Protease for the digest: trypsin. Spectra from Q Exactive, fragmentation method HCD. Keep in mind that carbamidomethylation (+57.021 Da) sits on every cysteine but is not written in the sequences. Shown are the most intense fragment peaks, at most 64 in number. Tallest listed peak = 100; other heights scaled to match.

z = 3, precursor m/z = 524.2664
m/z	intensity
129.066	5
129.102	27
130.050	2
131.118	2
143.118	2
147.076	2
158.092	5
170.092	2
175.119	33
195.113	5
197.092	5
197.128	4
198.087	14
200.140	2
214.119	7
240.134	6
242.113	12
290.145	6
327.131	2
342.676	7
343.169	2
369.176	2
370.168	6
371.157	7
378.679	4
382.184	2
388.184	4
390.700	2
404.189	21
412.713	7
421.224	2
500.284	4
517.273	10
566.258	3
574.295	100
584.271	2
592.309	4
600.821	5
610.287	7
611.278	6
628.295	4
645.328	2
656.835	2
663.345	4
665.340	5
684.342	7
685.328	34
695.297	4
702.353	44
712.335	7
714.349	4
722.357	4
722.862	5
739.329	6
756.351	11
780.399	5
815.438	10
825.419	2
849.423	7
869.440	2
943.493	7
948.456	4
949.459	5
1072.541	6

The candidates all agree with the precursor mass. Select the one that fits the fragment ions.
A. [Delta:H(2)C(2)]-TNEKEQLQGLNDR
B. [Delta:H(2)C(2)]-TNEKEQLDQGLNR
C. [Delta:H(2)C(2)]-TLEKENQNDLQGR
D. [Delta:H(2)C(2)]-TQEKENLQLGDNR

A, peptide [Delta:H(2)C(2)]-TNEKEQLQGLNDR.

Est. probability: 85%
Peaks accounted for: 158.09 (y1-NH3) | 175.12 (y1) | 214.12 (a2) | 242.11 (b2) | 290.15 (y2) | 342.68 (y6-H2O^2) | 343.17 (y6-NH3^2) | 370.17 (b6-NH3^2) | 371.16 (b3) | 378.68 (b6^2) | 404.19 (y3) | 517.27 (y4) | 574.30 (y5) | 592.31 (y10-NH3^2) | 600.82 (y10^2) | 610.29 (b5-H2O) | 628.30 (b5) | 656.84 (y11-NH3^2) | 665.34 (y11^2) | 684.34 (y6-H2O) | 685.33 (y6-NH3) | 702.35 (y6) | 722.36 (y12^2) | 722.86 (y12^2+i) | 739.33 (b6-NH3) | 756.35 (b6) | 815.44 (y7) | 869.44 (b7) | 943.49 (y8) | 1072.54 (y9)